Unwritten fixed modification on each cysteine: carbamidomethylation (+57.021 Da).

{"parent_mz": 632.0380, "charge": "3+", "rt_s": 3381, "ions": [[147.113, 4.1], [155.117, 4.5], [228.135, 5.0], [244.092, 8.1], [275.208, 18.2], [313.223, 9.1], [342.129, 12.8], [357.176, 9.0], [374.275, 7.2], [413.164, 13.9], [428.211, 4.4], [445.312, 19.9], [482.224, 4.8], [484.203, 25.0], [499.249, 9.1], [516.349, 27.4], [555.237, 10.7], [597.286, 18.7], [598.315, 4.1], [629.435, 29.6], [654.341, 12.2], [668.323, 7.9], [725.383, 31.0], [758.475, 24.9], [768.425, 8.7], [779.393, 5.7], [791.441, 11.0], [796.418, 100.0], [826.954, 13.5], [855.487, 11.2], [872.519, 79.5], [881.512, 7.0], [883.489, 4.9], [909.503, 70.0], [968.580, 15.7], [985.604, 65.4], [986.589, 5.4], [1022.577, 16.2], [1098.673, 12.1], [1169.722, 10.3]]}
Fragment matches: [(147.11, "y1 +K"), (275.21, "y2 +K"), (374.28, "y3 +V"), (445.31, "y4 +A"), (516.35, "y5 +A"), (629.44, "y6 +L"), (758.48, "y7 +E"), (872.52, "y8 +N"), (985.60, "y9 +L"), (1169.72, "y11 +AI"), (791.44, "y15 2+"), (313.22, "b3 +KIA"), (654.34, "b6 +PED"), (725.38, "b7 +A"), (796.42, "b8 +A"), (909.50, "b9 +I"), (1022.58, "b10 +L"), (855.49, "y8-NH3"), (968.58, "y9-NH3"), (779.39, "b8-NH3"), (768.43, "a8"), (881.51, "a9"), (228.14, "LN internal"), (244.09, "NE internal"), (342.13, "PED internal"), (357.18, "LNE internal"), (413.16, "APED internal"), (428.21, "NELA internal"), (484.20, "PEDAA internal"), (597.29, "PEDAAI internal")]
Hits:
1. KIAPEDAAILNELAAVKK [0.99]
PTMs: none; Molecular formula: C85H148N22O26; Cleavages seen: 13 of 17; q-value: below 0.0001; Source protein: peptidylprolyl isomerase (SMACR_06278, A0A8S9A301); Stretches of unproven order: K1-A3, P4-D6

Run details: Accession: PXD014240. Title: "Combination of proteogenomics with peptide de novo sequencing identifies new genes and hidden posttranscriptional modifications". The sample was sourced from Sordaria macrospora. Proteins were subjected to digestion with trypsin.